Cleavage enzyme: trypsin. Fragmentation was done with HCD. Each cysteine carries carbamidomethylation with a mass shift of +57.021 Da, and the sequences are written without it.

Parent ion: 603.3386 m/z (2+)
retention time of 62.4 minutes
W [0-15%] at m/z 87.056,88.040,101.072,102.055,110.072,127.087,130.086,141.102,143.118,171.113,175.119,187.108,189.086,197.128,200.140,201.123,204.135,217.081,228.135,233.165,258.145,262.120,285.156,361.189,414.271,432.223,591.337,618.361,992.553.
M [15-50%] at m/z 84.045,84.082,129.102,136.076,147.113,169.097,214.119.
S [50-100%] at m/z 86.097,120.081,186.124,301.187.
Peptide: NVFNLGFIPGK
Certainty: 99%
Chemical formula: C58H88N14O14
Explained intensity: 72%
Bond coverage: 7 of 10
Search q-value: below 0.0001
Observed mass: 1204.663 Da
Residues the ladder does not order: N1-V2, N4-L5, G6-F7
Peak assignments:
- 86.097: Imm-L/I
- 301.187: y3
- 186.124: a2
- 120.081: Imm-F
- 214.119: b2
- 129.102: y1-H2O
- 147.113: y1
- 84.082: Imm-K-NH3
- 87.056: a1
- 187.108: y2-NH3
- 204.135: y2
- 285.156: internal NLG
- 262.120: internal FN
- 130.086: y1-NH3
- 200.140: internal NL-CO
- 143.118: internal LG-CO
- 228.135: internal NL
- 432.223: internal FNLG
- 171.113: internal LG
- 618.361: y6
- 992.553: y9
- 414.271: y4
- 361.189: b3